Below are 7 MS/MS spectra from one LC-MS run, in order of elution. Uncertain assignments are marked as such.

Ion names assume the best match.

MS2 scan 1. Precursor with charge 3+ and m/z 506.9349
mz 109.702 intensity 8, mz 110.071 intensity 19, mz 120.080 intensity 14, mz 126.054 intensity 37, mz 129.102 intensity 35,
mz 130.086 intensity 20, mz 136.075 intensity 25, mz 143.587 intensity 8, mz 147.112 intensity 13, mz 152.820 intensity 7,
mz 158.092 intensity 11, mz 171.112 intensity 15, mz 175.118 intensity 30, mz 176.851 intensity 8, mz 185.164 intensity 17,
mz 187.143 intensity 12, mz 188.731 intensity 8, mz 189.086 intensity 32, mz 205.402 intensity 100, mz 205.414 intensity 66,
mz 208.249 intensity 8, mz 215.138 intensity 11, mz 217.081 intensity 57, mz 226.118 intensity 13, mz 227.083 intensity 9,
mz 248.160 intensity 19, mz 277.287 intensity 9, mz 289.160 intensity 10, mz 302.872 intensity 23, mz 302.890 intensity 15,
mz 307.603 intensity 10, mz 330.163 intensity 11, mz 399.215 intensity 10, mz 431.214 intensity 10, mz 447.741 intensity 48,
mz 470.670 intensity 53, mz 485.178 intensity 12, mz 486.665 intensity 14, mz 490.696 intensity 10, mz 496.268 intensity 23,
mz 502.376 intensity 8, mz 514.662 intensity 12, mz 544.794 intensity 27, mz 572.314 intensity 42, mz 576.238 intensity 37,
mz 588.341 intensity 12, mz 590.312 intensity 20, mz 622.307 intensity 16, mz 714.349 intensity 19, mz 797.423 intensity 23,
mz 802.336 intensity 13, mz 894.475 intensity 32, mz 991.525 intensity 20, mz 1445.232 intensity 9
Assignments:
175.118 y1 +R
572.314 y4 +PK[Carbamidomethyl]D
797.423 y6 +PQ
399.215 y6^2
894.475 y7 +P
447.741 y7^2
991.525 y8 +P
496.268 y8^2
544.794 y9^2 +P
217.081 b2 +SE
330.163 b3 +I
431.214 b4 +T
158.092 y1-17
189.086 a2
Suggested sequence: SEITPPPPQPK[Carbamidomethyl]DR
Certainty: moderate, 75%

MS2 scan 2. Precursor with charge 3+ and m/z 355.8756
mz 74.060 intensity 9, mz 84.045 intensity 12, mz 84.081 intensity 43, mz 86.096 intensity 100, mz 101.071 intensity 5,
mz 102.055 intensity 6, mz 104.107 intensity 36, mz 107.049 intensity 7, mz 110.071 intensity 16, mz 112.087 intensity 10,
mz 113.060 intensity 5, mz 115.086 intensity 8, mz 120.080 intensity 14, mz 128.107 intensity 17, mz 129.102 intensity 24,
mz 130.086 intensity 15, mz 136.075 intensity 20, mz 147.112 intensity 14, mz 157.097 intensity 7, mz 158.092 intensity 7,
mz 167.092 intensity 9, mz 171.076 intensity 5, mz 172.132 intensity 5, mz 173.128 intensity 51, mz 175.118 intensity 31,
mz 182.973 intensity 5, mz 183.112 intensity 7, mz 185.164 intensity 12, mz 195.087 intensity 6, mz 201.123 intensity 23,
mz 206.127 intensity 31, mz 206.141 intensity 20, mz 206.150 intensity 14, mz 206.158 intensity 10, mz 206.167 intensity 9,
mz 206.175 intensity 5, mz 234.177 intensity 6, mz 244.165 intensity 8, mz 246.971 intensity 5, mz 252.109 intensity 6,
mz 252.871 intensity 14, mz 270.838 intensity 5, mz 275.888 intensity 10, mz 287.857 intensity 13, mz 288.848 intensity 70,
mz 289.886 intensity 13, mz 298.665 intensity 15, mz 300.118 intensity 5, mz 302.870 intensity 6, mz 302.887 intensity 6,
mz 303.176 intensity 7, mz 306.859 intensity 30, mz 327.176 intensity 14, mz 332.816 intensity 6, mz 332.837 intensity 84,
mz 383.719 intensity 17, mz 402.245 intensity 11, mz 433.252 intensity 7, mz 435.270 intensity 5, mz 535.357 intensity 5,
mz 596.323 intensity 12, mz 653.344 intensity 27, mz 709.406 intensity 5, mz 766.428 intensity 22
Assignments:
175.118 y1 +R
303.176 y2 +Q
402.245 y3 +V
596.323 y4 +H[Carbamidomethyl]
298.665 y4^2
653.344 y5 +G
327.176 y5^2
766.428 y6 +L
383.719 y6^2
433.252 y7^2 +V
201.123 b2 +VT
158.092 y1-17
183.112 b2-18
173.128 a2
74.060 immonium T
84.045 immonium Q-17
86.096 immonium L/I
101.071 immonium Q
110.071 immonium H
112.087 immonium R-17
Suggested sequence: VTVLGH[Carbamidomethyl]VQR
Certainty: strong, 90%
Share of listed intensity explained: 38%

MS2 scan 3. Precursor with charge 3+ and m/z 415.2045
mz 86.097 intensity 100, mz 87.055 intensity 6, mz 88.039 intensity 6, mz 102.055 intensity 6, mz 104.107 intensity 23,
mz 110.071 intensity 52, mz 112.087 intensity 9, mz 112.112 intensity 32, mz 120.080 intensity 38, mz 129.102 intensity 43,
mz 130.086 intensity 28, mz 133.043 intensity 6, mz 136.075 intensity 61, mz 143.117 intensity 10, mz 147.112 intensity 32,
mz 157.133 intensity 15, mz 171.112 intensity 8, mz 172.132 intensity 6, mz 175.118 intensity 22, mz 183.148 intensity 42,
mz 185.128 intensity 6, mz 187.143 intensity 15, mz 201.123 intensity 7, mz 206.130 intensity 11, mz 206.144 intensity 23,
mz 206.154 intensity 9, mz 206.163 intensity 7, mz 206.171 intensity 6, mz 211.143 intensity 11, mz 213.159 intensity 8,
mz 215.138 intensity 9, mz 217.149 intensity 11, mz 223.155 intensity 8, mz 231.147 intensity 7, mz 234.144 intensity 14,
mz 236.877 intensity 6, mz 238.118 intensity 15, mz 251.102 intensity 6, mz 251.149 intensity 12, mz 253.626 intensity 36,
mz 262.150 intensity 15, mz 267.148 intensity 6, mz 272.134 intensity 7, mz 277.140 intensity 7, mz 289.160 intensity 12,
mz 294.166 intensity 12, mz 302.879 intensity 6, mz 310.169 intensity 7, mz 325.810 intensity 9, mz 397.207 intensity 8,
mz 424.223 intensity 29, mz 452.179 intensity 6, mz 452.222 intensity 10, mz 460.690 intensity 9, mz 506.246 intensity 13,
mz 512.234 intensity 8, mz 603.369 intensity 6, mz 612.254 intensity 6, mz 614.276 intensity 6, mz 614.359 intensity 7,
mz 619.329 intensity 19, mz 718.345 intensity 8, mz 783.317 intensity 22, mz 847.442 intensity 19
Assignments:
175.118 y1 +R
289.160 y2 +N
452.222 y3 +Y
612.254 y4 +C[Carbamidomethyl]
783.317 y6 +GN
460.690 y7^2 +H
211.143 b2 +[Delta:H(2)C(2)]-AL
231.147 b4^2 +LH
272.134 y2-17
452.179 y7-17^2
183.148 a2
86.097 immonium L/I
87.055 immonium N
110.071 immonium H
112.087 immonium R-17
133.043 immonium C(cam)
136.075 immonium Y
Suggested sequence: [Delta:H(2)C(2)]-ALLHGNC[Carbamidomethyl]YNR
Certainty: weak, 60%

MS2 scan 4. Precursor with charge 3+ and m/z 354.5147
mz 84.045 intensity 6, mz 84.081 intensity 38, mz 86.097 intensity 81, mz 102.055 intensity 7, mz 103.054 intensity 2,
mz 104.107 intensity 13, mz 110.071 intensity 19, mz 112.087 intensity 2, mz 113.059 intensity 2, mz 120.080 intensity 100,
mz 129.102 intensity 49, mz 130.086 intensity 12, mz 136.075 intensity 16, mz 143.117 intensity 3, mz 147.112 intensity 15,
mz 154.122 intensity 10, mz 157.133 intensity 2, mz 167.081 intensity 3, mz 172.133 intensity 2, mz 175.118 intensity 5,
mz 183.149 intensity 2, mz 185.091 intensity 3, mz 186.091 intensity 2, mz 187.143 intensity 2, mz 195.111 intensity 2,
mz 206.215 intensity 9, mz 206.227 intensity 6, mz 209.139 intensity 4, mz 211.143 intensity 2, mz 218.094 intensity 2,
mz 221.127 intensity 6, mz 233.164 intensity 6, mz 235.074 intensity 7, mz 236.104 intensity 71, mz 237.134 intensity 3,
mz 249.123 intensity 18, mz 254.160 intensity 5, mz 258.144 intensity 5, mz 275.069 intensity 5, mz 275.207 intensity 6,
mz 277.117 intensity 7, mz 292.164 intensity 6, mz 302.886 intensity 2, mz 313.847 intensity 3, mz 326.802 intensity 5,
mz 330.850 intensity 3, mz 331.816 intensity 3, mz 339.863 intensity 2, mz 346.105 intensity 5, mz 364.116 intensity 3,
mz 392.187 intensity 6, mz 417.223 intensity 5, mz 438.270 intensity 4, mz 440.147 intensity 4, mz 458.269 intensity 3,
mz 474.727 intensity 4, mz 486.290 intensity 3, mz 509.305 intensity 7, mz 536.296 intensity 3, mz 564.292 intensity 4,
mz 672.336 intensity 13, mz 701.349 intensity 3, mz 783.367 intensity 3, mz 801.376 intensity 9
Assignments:
147.112 y1 +K
275.207 y2 +K
438.270 y3 +Y
509.305 y4 +A
672.336 y5 +M[Dioxidation]
801.376 y6 +E
474.727 y7^2 +F
129.102 y1-18
130.086 y1-17
783.367 y6-18
392.187 y6-18^2
233.164 a2
235.074 internal-M[Dioxidation]A
249.123 internal-FE-28
277.117 internal-FE
292.164 internal-YK
346.105 internal-EM[Dioxidation]A-18
364.116 internal-EM[Dioxidation]A
440.147 internal-FEM[Dioxidation]
84.045 immonium E-18
84.081 immonium K-17
86.097 immonium L/I
102.055 immonium E
120.080 immonium F
136.075 immonium Y
Suggested sequence: LFEM[Dioxidation]AYKK
Certainty: moderate, 75%

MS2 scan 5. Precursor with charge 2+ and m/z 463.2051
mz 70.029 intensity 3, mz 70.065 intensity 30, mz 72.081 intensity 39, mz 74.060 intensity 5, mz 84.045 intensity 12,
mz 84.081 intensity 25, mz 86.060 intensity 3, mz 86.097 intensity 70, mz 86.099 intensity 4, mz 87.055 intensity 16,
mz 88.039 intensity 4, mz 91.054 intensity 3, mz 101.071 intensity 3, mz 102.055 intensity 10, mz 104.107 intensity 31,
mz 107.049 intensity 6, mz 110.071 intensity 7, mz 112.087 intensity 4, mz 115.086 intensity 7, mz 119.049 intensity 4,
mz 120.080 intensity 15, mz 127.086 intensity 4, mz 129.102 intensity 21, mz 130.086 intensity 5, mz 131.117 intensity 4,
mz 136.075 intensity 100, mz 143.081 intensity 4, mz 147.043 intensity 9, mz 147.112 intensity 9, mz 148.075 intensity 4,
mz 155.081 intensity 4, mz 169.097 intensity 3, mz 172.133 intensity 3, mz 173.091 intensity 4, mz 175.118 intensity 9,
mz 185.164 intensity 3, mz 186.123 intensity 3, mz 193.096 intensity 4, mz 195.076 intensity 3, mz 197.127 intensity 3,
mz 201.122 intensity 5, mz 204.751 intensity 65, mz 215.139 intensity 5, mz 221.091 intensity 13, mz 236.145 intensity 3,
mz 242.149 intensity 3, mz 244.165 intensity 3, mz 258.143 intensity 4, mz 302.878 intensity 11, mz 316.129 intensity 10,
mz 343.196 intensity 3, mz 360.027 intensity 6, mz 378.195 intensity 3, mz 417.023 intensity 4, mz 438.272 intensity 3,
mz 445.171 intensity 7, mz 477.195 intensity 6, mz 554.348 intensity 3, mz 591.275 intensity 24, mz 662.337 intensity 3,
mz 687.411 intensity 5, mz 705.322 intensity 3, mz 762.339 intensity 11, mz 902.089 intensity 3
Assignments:
147.112 y1 +K
591.275 y4 +PW[Dioxidation]E
705.322 y5 +N
762.339 y6 +G
221.091 b2 +YG
129.102 y1-18
130.086 y1-17
258.143 y2-18
477.195 y3-17
193.096 a2
445.171 internal-PW[Dioxidation]E
70.065 immonium P
84.045 immonium E-18
84.081 immonium K-17
87.055 immonium N
102.055 immonium E
136.075 immonium Y
Suggested sequence: YGNPW[Dioxidation]EK
Certainty: moderate, 75%

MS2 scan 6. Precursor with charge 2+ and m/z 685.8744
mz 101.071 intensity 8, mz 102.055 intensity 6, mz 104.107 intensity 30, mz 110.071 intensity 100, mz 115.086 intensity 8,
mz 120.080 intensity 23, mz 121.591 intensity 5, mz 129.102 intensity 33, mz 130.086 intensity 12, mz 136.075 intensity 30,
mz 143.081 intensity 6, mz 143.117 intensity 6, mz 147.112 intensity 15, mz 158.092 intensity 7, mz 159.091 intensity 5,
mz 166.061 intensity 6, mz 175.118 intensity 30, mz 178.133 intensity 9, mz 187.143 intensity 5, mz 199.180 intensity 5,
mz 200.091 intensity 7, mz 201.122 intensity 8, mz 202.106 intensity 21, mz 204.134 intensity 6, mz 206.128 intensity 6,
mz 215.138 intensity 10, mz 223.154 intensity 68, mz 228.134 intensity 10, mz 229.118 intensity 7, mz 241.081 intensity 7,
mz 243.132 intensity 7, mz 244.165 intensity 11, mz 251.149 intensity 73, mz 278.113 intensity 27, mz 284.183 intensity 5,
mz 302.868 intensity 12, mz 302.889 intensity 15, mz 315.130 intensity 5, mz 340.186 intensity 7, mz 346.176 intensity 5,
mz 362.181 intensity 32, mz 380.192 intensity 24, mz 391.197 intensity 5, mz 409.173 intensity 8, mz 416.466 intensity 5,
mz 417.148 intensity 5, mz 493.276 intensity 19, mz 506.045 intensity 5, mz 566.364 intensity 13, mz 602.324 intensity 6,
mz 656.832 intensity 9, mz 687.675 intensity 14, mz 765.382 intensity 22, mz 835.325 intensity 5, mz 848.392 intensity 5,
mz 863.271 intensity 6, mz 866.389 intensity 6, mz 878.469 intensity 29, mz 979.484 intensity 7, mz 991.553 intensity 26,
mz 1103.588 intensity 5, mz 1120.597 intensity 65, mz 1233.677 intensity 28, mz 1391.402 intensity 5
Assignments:
175.118 y1 +R
602.324 y5
765.382 y6 +Y
878.469 y7 +I
991.553 y8 +I
1120.597 y9 +E
1233.677 y10 +L
251.149 b2 +HL
380.192 b3 +E
493.276 b4 +I
158.092 y1-17
362.181 b3-18
223.154 a2
215.138 internal-LE-28
228.134 internal-IN
243.132 internal-LE
102.055 immonium E
110.071 immonium H
136.075 immonium Y
Suggested sequence: HLEIIYAINQ[Deamidated]R
Certainty: strong, 95%
Share of listed intensity explained: 58%

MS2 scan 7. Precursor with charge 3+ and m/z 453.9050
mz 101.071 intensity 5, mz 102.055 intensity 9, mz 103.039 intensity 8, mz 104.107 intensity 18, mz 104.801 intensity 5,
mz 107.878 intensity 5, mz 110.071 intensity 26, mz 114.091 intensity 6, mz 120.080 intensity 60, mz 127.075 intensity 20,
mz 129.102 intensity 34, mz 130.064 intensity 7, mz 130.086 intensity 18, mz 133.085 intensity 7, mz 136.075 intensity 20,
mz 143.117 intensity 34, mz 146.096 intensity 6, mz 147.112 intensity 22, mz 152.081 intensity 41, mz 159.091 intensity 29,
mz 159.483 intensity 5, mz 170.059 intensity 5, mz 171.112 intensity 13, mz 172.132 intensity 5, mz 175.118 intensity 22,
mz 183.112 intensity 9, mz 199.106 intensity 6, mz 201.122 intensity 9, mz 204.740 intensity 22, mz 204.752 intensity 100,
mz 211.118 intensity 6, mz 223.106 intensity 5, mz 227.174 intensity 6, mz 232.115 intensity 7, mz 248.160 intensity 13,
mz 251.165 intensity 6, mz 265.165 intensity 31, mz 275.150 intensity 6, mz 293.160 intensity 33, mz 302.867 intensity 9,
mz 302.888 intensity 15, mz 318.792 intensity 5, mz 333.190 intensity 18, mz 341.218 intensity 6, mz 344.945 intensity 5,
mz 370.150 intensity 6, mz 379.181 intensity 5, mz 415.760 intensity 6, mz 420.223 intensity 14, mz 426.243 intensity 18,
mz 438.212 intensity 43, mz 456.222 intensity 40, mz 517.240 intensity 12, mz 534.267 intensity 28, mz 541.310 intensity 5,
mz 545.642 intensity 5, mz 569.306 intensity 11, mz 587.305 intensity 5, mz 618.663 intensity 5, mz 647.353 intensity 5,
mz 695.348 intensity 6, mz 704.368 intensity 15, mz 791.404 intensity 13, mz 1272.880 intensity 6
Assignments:
147.112 y1 +K
333.190 y2 +W
420.223 y3 +S
534.267 y4 +N
647.353 y5 +I
704.368 y6 +G
791.404 y7 +S
293.160 b2 +[Acetyl]-HI
456.222 b3 +Y
569.306 b4 +L
129.102 y1-18
130.086 y1-17
517.240 y4-17
275.150 b2-18
438.212 b3-18
695.348 b6-18
152.081 a1
265.165 a2
541.310 a4
143.117 internal-GI-28
171.112 internal-GI
183.112 internal-LS-18
201.122 internal-LS
110.071 immonium H
136.075 immonium Y
159.091 immonium W
Suggested sequence: [Acetyl]-HIYLSGINSWK
Certainty: strong, 85%
Share of listed intensity explained: 54%

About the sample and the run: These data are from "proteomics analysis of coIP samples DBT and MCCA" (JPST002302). The sample was prepared from Mus musculus. Sample conditions: treatment: anti-DBT antibody pull-down. Protein digestion was performed with trypsin. The peptide ions were fragmented by HCD; the mass spectrometer was Q Exactive.